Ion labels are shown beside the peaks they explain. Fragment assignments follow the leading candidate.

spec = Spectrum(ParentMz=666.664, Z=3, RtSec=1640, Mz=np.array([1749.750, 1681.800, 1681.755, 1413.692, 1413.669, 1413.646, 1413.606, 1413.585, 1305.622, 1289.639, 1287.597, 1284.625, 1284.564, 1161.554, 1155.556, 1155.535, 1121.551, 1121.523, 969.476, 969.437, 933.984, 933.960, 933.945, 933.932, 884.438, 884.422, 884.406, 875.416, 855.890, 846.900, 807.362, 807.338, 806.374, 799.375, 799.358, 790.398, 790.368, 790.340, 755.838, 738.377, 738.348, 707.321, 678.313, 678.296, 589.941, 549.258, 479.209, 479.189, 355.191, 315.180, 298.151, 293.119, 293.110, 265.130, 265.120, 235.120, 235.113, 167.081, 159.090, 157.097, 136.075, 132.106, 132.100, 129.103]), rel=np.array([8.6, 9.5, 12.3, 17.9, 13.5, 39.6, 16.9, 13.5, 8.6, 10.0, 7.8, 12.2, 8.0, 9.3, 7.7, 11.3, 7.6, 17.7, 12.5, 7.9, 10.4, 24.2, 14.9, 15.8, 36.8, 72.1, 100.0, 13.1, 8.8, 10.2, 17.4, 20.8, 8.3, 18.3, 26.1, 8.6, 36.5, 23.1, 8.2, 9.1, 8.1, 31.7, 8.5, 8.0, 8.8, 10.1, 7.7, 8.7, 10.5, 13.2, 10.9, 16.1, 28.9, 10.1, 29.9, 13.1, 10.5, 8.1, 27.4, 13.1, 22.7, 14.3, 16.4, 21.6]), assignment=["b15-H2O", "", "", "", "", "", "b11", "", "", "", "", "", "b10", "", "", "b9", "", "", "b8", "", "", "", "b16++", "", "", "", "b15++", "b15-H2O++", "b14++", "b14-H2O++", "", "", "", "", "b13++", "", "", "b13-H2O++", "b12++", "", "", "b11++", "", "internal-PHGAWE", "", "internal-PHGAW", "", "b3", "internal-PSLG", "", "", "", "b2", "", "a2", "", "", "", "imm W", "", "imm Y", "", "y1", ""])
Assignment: YEWKPHGAWEEPSLGVL
ID confidence: high, 99%
Also possible: none in contention
PTMs: none
Formula: C95H132N22O26
Matched intensity: 42%
Protein match: B-cell receptor CD22 (CD22, P20273)
Protein positions: 454-470
Neutral mass: 1996.970 Da
Order taken from the database: Y1-E2, K4-A8

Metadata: The sample material stems from Homo sapiens. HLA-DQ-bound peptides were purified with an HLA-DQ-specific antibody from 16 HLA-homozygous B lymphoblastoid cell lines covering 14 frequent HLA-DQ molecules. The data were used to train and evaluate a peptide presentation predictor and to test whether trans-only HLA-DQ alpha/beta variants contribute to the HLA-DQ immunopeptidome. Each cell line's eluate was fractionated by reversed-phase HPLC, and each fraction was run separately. The sample: run type: fraction series; strain: IHW09004; material: HLA-homozygous B lymphoblastoid cells; medium: RPMI with 15% fetal bovine serum and sodium pyruvate; extract: HLA-DQ-bound peptides (SPVL3 antibody affinity eluate); fraction: RP-HPLC fraction 24. Keep in mind that nobody digested this sample with a protease before measuring it. Instrument | TripleTOF 5600.